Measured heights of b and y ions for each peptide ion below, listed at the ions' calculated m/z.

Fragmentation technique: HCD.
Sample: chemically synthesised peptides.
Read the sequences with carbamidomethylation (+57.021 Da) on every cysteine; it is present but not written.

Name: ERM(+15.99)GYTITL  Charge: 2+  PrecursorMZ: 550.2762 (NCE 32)
132.102 0.29 "y1"
233.150 1.00 "y2"
286.151 0.02 "b2"
377.663 0.07 "b6^2+"
434.205 0.02 "b7^2+"
484.729 0.10 "b8^2+"
490.208 0.03 "b4"
653.271 0.16 "b5"
754.319 0.73 "b6"
867.403 0.68 "b7"
968.451 0.14 "b8"

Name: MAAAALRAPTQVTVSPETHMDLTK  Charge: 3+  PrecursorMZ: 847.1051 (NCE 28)
147.113 0.15 "y1"
203.085 0.23 "b2"
274.122 0.30 "b3"
345.159 0.21 "b4"
361.245 0.09 "y3"
416.196 0.12 "b5"
427.239 0.06 "b9^2+"
476.271 0.05 "y4"
529.280 0.05 "b6"
536.261 0.36 "y9^2+"
541.792 0.26 "b11^2+"
579.777 0.44 "y10^2+"
591.327 0.31 "b12^2+"
629.311 0.07 "y11^2+"
641.850 0.33 "b13^2+"
679.835 0.18 "y12^2+"
685.381 0.18 "b7"
734.901 0.17 "b15^2+"
744.371 0.16 "y6"
756.419 0.17 "b8"
793.398 0.06 "y14^2+"
845.419 0.13 "y7"
954.519 0.09 "b10"
974.461 0.06 "y8"
1006.018 0.06 "y18^2+"
1032.522 0.05 "b20^2+"
1062.560 0.06 "y19^2+"
1071.514 1.00 "y9"
1082.578 0.26 "b11"
1098.078 0.11 "y20^2+"
1133.597 0.17 "y21^2+"
1146.577 0.06 "b22^2+"
1158.546 0.82 "y10"
1169.115 0.29 "y22^2+"
1181.646 0.15 "b12"
1204.634 0.12 "y23^2+"
1257.614 0.25 "y11"
1282.694 0.13 "b13"
1358.662 0.30 "y12"
1381.762 0.11 "b14"
1468.794 0.06 "b15"

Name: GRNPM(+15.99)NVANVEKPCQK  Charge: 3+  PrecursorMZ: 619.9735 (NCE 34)
147.113 0.20 "y1"
213.116 0.02 "b4^2+"
275.171 0.07 "y2"
286.634 0.05 "b5^2+"
328.173 0.19 "b3"
330.679 0.05 "y5^2+"
343.656 0.16 "b6^2+"
393.190 0.18 "b7^2+"
428.708 0.10 "b8^2+"
435.202 0.08 "y3"
485.730 0.06 "b9^2+"
501.755 0.09 "y8^2+"
532.255 1.00 "y4"
535.264 0.10 "b10^2+"
572.261 0.25 "b5"
660.350 0.28 "y5"
686.304 0.38 "b6"
785.372 0.17 "b7"
789.392 0.34 "y6"
856.404 0.19 "b15^2+"
856.409 0.19 "b8"
888.461 0.14 "y7"
970.452 0.15 "b9"
1002.504 0.32 "y8"
1073.541 0.20 "y9"

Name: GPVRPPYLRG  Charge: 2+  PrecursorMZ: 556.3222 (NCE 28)
155.081 0.20 "b2"
254.150 0.13 "b3"
351.700 0.03 "y6^2+"
410.251 0.60 "b4"
429.751 0.05 "y7^2+"
440.756 0.07 "b8^2+"
479.285 0.03 "y8^2+"
508.288 0.03 "y4"
518.806 0.44 "b9^2+"
527.811 0.34 "y9^2+"
702.393 1.00 "y6"
767.420 0.19 "b7"
880.504 0.14 "b8"

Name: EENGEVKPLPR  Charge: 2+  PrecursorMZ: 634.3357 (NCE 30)
175.119 0.07 "y1"
259.092 0.10 "b2"
272.172 0.19 "y2"
355.240 0.01 "y6^2+"
373.135 0.03 "b3"
385.256 0.03 "y3"
430.157 0.04 "b4"
448.272 0.08 "y8^2+"
482.309 1.00 "y4"
505.293 0.41 "y9^2+"
559.199 0.11 "b5"
569.814 0.12 "y10^2+"
610.404 0.48 "y5"
658.268 0.03 "b6"
709.472 0.39 "y6"
838.515 0.10 "y7"
883.416 0.01 "b8"
895.536 0.19 "y8"
996.500 0.01 "b9"
1009.579 0.18 "y9"